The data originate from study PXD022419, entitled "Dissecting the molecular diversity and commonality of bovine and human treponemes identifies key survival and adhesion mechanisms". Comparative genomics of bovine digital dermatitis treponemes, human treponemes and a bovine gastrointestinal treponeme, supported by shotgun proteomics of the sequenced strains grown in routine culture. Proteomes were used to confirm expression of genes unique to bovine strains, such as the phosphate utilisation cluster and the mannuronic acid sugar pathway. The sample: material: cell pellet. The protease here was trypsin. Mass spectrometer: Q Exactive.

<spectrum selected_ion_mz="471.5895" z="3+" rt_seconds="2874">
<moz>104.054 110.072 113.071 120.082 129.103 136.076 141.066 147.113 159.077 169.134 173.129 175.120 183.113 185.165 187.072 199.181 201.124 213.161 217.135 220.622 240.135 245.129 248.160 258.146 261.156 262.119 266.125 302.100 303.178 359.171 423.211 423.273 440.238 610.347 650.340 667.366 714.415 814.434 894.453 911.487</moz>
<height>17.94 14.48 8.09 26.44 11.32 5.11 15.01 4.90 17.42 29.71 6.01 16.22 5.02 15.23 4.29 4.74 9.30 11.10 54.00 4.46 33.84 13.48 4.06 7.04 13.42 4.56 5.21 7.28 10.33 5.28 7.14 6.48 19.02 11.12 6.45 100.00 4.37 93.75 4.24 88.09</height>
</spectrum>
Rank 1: GTVLMPFGGIHQR (99%)
Calculated monoisotopic mass: 1411.7394 Da; Precursor mass error: +5.1 ppm; Order not fixed by the main ion series: G1-T2, L4-M5, G9-I10
Fragment assignments: imm. M at 104.054, imm. H at 110.072, imm. F at 120.082, b2-H2O at 141.066, b2 at 159.077, int(TV-CO) at 173.129, y1 at 175.120, int(TV-H2O) at 183.113, int(VL-CO) at 185.165, int(TV) at 201.124, int(VL) at 213.161, int(PF-CO) at 217.135, y3 2+ at 220.622, b3-H2O at 240.135, int(PF) at 245.129, b3 at 258.146, int(FGG) at 262.119, int(HQ) at 266.125, y2 at 303.178, int(PFGG) at 359.171, y3-NH3 at 423.211, y3 at 440.238, y5 at 610.347, y6-NH3 at 650.340, y6 at 667.366, y7 at 814.434, y8-NH3 at 894.453, y8 at 911.487